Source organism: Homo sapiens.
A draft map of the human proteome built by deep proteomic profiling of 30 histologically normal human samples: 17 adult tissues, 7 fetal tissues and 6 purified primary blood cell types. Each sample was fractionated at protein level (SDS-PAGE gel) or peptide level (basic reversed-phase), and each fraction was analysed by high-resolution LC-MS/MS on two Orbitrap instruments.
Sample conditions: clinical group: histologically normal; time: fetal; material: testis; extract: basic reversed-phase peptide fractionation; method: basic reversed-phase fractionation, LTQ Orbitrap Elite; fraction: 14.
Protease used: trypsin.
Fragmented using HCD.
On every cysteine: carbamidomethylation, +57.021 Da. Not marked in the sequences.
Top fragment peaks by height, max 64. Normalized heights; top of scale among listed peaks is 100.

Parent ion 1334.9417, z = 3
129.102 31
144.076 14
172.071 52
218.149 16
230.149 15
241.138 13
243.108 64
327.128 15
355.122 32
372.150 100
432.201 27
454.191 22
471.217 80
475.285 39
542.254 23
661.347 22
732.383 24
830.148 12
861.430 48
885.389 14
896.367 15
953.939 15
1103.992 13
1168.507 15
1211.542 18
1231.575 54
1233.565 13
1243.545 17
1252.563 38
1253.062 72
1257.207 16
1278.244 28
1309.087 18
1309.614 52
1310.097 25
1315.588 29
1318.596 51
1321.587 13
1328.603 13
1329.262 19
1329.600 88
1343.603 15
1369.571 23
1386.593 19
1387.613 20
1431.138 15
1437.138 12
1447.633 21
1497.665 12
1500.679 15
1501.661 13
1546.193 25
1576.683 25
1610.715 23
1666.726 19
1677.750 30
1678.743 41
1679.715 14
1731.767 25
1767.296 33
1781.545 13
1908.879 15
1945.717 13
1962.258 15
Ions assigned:
  372.150 b3
  1329.600 precursor-NH3(3+) iso1
  471.217 b4
  1253.062 y24(2+) iso1
  243.108 b2
  1231.575 y12
  172.071 b1
  1318.596 y13
  861.430 y8
  1678.743 y16 iso1
  475.285 y4
  1252.563 y24(2+)
  355.122 b3-NH3
  129.102 y1-H2O
  1677.750 y16
  1576.683 y15
  732.383 y7
  1369.571 b12-NH3
  542.254 b5
  454.191 b4-NH3
  661.347 y6
  1447.633 y14
  1329.262 precursor-NH3(3+)
  1386.593 b12
  1309.087 y25(2+)
  1243.545 y24-H2O(2+)
  218.149 y2
  896.367 b8-NH3
  1431.138 y27(2+)
  230.149 int TK
  953.939 y18(2+)
  1168.507 y22(2+)
  144.076 a1
  1103.992 y21(2+)
Suggested sequence: [Carbamyl]-QAEVANQETKEDLPAENGETKTEESPASDEAGEKEAK
Confidence: secure, 99%
Modifications: carbamylation on the N-terminus | Elemental formula: C162H260N46O72 | Calculated mass: 4001.8098 Da | Intensity explained: 67% | Protein match: Non-histone chromosomal protein HMG-14 (HMGN1, P05114) | Location: 62-98 | Neutral mass: 4001.803 Da | Order taken from the database: N6-K10, E11-D12, P14-A15, N17-E19, T20-K21, P26-D29, G32-E33, K34-E35, A36-K37